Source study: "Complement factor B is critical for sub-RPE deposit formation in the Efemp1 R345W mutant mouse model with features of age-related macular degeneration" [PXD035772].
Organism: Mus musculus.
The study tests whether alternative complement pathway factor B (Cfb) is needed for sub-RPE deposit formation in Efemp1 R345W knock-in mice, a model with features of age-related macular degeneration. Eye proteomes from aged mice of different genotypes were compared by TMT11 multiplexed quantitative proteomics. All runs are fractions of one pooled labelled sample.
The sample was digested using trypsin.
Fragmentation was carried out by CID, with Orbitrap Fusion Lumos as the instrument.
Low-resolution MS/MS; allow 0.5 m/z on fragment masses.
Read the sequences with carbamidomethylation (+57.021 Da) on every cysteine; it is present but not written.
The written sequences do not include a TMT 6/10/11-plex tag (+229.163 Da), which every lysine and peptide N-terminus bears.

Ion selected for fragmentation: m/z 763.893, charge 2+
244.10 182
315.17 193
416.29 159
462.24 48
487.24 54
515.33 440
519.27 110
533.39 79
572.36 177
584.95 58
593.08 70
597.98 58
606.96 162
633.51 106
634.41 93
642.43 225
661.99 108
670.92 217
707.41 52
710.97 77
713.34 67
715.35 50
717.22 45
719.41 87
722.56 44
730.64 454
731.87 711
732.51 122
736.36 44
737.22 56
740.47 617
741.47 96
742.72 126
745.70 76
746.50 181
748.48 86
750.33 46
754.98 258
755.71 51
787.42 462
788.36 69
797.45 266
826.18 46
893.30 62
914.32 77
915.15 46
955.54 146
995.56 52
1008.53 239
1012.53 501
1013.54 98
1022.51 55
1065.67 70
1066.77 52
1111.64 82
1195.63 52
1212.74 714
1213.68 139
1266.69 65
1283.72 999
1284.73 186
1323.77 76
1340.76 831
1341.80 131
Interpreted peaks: 244.10 = y3, 315.17 = y4, 416.29 = b2, 462.24 = y5, 487.24 = a3, 515.33 = b3, 519.27 = y6, 572.36 = b4, 633.51 = y7, 713.34 = y8-17, 722.56 = b6-18, 730.64 = y8, 740.47 = b6, 741.47 = b6 M+1, 754.98 = p-18^2, 787.42 = y9, 788.36 = y9 M+1, 797.45 = b7, 955.54 = y11, 995.56 = y12-17, 1008.53 = b9, 1012.53 = y12, 1013.54 = y12 M+1, 1065.67 = b10, 1066.77 = b10 M+1, 1111.64 = y13, 1195.63 = b11-17, 1212.74 = b11, 1213.68 = b11 M+1, 1266.69 = b12-17, 1283.72 = b12, 1284.73 = b12 M+1, 1323.77 = b13-17, 1340.76 = b13, 1341.80 = b13 M+1
Peptide: GEVGPAGPNGFAGPA
Probability correct: 99%
Runners-up: none
Formula: C65[13C]4H104N17[15N]O21; Theoretical neutral mass: 1525.7728 Da; Backbone bonds with an ion: 11 of 14; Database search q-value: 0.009; Protein: Collagen alpha-2(I) chain (Col1a2, Q01149); Protein positions: 721-735; Species: Mus musculus; Order not shown by the fragments: G1-E2, P5-A6, P14-A15